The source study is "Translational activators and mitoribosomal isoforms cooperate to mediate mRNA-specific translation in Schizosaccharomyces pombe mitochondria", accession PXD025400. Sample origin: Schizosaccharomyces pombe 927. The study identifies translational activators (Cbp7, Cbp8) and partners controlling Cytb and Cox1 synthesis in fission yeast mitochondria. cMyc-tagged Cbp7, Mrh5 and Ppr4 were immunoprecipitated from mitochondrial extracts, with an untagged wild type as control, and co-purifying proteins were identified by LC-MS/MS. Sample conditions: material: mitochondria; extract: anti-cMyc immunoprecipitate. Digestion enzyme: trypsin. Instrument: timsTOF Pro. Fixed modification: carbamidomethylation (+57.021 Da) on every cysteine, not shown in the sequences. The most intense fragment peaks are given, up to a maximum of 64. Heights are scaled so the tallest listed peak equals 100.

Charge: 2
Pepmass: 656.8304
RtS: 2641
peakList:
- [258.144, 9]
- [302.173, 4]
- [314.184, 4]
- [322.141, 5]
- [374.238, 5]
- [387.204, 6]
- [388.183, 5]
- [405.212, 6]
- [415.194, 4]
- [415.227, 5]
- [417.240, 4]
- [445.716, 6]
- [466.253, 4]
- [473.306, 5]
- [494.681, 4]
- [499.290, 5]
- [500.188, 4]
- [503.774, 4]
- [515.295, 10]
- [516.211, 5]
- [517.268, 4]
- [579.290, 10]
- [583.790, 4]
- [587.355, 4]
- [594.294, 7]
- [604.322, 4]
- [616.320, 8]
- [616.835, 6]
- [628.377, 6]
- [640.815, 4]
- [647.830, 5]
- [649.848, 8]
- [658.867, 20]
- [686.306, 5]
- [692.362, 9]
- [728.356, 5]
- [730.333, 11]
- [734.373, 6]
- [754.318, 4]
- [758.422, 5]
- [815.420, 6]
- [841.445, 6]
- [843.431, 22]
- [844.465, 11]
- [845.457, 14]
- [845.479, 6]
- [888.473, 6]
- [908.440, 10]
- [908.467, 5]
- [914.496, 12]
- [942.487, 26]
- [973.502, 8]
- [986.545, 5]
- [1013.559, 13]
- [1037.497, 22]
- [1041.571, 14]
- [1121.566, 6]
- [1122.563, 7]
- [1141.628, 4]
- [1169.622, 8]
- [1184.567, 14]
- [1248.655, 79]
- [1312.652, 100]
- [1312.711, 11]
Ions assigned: 579.290 [y(5)]; 908.440 [y(8)]; 1037.497 [y(9)]; 1184.567 [y(10)]; 405.212 [b(3)]; 734.373 [b(6)]; 415.227 [y(4)-17]; 515.295 [y(5)-64]; 628.377 [y(6)-64]; 445.716 [y(8)-18^2]; 583.790 [y(10)-18^2]; 387.204 [b(3)-18]; 388.183 [b(3)-17]; 647.830 [precursor-18^2]; 1312.652 [precursor]
Best hit: KFESEIM(ox)SGIR - high, 90%
PTMs: oxidation on M7
Elemental formula: C56H93N15O19S
Calculated monoisotopic mass: 1311.6493 Da
Precursor mass error: -2.3 ppm
Protein's organism: Schizosaccharomyces pombe
Precursor neutral mass: 1311.646 Da